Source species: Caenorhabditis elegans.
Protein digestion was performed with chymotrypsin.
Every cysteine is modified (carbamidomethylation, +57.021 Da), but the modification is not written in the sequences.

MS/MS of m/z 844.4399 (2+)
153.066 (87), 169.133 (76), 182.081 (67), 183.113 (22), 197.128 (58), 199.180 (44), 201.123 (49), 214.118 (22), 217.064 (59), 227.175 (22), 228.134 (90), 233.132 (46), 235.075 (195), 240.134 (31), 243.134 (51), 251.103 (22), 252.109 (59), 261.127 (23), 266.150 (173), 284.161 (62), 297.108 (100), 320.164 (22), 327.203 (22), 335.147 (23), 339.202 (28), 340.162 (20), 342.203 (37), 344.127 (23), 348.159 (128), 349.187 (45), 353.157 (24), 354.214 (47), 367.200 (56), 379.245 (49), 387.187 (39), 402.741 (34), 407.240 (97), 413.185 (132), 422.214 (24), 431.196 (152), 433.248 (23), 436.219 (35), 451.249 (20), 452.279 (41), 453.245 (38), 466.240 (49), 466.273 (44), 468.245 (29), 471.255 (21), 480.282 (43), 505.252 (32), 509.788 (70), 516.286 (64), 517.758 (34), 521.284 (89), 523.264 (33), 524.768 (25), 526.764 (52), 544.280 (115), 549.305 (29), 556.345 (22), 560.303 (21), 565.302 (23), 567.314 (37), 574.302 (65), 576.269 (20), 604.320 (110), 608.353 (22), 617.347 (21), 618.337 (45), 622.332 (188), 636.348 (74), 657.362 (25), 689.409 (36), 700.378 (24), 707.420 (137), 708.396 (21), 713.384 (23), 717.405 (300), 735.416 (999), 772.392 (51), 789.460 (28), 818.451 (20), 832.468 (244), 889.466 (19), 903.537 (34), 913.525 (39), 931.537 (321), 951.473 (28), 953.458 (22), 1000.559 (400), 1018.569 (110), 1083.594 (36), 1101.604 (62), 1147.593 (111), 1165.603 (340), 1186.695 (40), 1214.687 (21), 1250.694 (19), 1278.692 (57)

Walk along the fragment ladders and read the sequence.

Precursor m/z 844.4399, charge 2+, neutral mass 1686.865 Da.

The y ladder begins at 19.018 (water plus a proton) and is read from the C-terminus:
y1 182.081: +163.063 = Y
y2 297.108: +115.027 = D
y ion 953.458: +656.350 = residues not identified by this step
Spacing between the final y ion and MH+: 734.41 = residues not identified by this step

Reading from the N-terminal end, the b series starts at a proton (1.007):
b ion 407.240: +406.233 = residues not identified by this step
b ion 521.284: +114.044 = N
b ion 622.332: +101.048 = T
b ion 735.416: +113.084 = L/I
b ion 832.468: +97.052 = P
b ion 931.537: +99.069 = V
b ion 1018.569: +87.032 = S
b ion 1165.603: +147.034 = M(+15.99)
b ion 1278.692: +113.089 = L/I
Taking water and the last b ion from MH+ leaves 391.17 = residues not identified by this step

Joining the ladders at b 1278.692 and y 297.108: 113.08 = L/I

Sequence with mass gaps: [406.233]NTLPVSM(+15.99)LLDY. L is written for L/I.

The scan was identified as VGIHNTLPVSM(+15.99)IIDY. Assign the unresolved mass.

406.233 Da is VGIH, whose residues add up to 406.233.
Whole peptide: calculated 1686.865 Da, measured 1686.865.

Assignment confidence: almost certain
Assigned peaks: int PV-CO = 169.133; y1 = 182.081; int PV = 197.128; int II-CO = 199.180; int SM(+15.99)-H2O = 217.064; int II = 227.175; int M(+15.99)I-CO = 233.132; int SM(+15.99) = 235.075; int HN = 252.109; int M(+15.99)I = 261.127; int PVS-H2O = 266.150; int PVS = 284.161; y2 = 297.108; int HNT-H2O = 335.147; int IID = 342.203; int SM(+15.99)I = 348.159; int HNT = 353.157; a4 = 379.245; b4 = 407.240; int GIHN = 422.214; int PVSM(+15.99) = 431.196; int IHNT = 466.240; b9 2+ = 466.273; b10 2+ = 509.788; b5 = 521.284; int PVSM(+15.99)I = 544.280; b11-H2O 2+ = 574.302; b6-H2O = 604.320; b6 = 622.332; int PVSM(+15.99)II = 657.362; a7 = 707.420; b7-H2O = 717.405; b7 = 735.416; b8 = 832.468; y8-CH4SO = 889.466; a9 = 903.537; b9-H2O = 913.525; b9 = 931.537; y8 = 953.458; b10-H2O = 1000.559; b10 = 1018.569; b11-CH4SO = 1101.604; b11-H2O = 1147.593; b11 = 1165.603; b12-CH4SO = 1214.687; a12 = 1250.694; b12 = 1278.692